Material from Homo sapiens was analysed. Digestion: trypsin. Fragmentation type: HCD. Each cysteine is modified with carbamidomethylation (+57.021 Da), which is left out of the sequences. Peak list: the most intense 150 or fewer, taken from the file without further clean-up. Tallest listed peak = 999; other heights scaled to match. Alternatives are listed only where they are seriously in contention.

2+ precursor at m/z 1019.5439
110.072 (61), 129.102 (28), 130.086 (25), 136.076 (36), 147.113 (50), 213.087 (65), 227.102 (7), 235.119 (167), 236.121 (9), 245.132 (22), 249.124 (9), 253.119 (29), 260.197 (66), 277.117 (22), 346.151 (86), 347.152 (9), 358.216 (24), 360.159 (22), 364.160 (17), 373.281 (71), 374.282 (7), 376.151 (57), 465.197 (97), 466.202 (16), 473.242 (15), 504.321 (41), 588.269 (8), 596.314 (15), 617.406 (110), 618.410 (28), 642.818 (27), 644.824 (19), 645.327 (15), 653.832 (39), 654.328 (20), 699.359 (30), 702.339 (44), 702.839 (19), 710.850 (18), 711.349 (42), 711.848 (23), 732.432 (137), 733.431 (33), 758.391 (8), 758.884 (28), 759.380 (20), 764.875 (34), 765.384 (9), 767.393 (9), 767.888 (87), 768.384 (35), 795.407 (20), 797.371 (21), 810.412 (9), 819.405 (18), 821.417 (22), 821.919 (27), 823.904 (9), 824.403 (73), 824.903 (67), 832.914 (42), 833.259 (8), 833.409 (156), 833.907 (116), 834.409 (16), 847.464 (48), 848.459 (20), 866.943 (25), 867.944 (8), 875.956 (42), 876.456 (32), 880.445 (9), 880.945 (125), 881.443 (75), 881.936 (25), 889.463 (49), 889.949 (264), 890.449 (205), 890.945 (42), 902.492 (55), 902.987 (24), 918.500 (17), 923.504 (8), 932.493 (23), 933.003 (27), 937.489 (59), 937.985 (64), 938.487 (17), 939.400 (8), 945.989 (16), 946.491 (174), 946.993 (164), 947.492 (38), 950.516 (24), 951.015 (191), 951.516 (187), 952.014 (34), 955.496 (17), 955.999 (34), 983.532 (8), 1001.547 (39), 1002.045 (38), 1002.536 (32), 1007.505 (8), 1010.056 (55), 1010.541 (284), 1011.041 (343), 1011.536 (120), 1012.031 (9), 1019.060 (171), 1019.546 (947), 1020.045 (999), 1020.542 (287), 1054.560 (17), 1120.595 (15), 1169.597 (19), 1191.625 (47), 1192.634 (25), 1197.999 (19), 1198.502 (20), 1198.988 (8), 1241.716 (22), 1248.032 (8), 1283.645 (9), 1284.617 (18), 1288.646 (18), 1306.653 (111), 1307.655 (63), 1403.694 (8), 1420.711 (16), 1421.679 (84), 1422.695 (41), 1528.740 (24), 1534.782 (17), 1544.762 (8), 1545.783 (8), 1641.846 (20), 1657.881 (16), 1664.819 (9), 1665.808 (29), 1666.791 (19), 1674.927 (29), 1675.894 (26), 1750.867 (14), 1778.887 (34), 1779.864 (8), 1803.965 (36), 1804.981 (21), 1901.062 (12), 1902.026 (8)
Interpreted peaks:
ion	m/z
imm(H)	110.072
y1-18	129.102
y1-17	130.086
imm(Y)	136.076
y1	147.113
internal-PE	227.102
b2	235.119
b2 M+1	236.121
internal-LM	245.132
y2	260.197
b3-18	346.151
b3-18 M+1	347.152
internal-LML	358.216
internal-DLM	360.159
b3	364.160
y3	373.281
y3 M+1	374.282
internal-DLML	473.242
y4	504.321
b10^2	596.314
y5	617.406
y5 M+1	618.410
b11-18^2	644.824
b11-18^2 M+1	645.327
b11^2	653.832
b12-18^2	702.339
b12-18^2 M+1	702.839
b12^2	711.349
b12^2 M+1	711.848
y6	732.432
y6 M+1	733.431
b13-18^2	758.884
b13-18^2 M+1	759.380
b13^2	767.888
b13^2 M+1	768.384
b6	797.371
b14-18^2	824.403
b14-18^2 M+1	824.903
b14^2	833.409
b14^2 M+1	833.907
b14^2 M+2	834.409
y7	847.464
b15-18^2	880.945
b15-18^2 M+1	881.443
b15^2	889.949
b15^2 M+1	890.449
b15^2 M+2	890.945
y15^2	902.492
y15^2 M+1	902.987
y8	918.500
b16-18^2	937.489
b16-18^2 M+1	937.985
b16-18^2 M+2	938.487
b16^2	946.491
b16^2 M+1	946.993
b16^2 M+2	947.492
y16^2	951.015
y16^2 M+1	951.516
y16^2 M+2	952.014
b8	1007.505
prec-18^2	1010.541
prec-18^2 M+1	1011.041
prec-18^2 M+2	1011.536
prec-18^2 M+3	1012.031
prec^2	1019.546
prec^2 M+1	1020.045
prec^2 M+2	1020.542
b9	1120.595
b10	1191.625
b10 M+1	1192.634
y11	1241.716
b11-18	1288.646
b11	1306.653
b11 M+1	1307.655
b12	1421.679
b13	1534.782
b14	1665.808
y14	1674.927
b15	1778.887
y15	1803.965
y15 M+1	1804.981
First choice: HPEYNRPLLAN[Deamidated]DLMLIK
Est. probability: 0.99
Calculated monoisotopic mass: 2037.0717 Da | Backbone bonds with an ion: 13 of 16 | Protein match: Kallikrein-4 (KLK4, Q9Y5K2) | Protein's organism: Homo sapiens | Precursor neutral mass: 2037.073 Da